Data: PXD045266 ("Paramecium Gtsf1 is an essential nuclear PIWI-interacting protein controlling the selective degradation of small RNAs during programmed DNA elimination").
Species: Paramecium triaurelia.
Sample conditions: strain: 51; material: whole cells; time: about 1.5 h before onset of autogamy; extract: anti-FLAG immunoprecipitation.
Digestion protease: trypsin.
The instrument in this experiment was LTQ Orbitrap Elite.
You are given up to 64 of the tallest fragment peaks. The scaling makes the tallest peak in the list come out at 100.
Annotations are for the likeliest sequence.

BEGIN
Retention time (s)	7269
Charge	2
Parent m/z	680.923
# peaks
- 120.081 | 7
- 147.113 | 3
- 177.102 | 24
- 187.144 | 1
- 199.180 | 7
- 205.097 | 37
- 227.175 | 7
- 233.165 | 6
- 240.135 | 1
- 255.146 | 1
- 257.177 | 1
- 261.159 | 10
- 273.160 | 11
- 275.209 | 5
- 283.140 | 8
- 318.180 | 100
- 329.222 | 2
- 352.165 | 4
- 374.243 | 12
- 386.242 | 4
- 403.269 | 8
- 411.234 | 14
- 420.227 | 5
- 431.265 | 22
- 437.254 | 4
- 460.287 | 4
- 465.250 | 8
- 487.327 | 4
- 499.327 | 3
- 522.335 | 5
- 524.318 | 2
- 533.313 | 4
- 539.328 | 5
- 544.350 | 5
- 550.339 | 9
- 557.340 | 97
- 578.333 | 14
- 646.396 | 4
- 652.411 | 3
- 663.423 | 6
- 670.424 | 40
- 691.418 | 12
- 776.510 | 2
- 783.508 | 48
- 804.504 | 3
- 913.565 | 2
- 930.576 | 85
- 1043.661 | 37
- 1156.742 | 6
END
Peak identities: y1 (147.113) | y2 (275.209) | y3 (403.269) | y4 (460.287) | y5 (557.340) | y6 (670.424) | y7 (783.508) | y8 (930.576) | y9 (1043.661) | y9 2+ (522.335) | y10 (1156.742) | y11 2+ (652.411) | b2 (205.097) | b3 (318.180) | b4 (431.265) | b5 (578.333) | b6 (691.418) | b7 (804.504) | y3-NH3 (386.242) | a2 (177.102) | a5 (550.339) | a6 (663.423) | a7 (776.510) | int LL-CO (199.180) | int LL (227.175) | int FL-CO (233.165) | int FL (261.159) | int PGQ (283.140) | int FLL (374.243) | int PGQK (411.234) | int LLFL (487.327) | F immonium (120.081)
Possible peptides:
- GFLLFLLPGQKK	0.99
Mods: none | Molecular formula: C68H109N15O14 | Calculated monoisotopic mass: 1359.8278 Da | Bonds covered: 11 of 11 | Peptide ends: one end was not made by the enzyme | Residues whose order the peaks leave open: none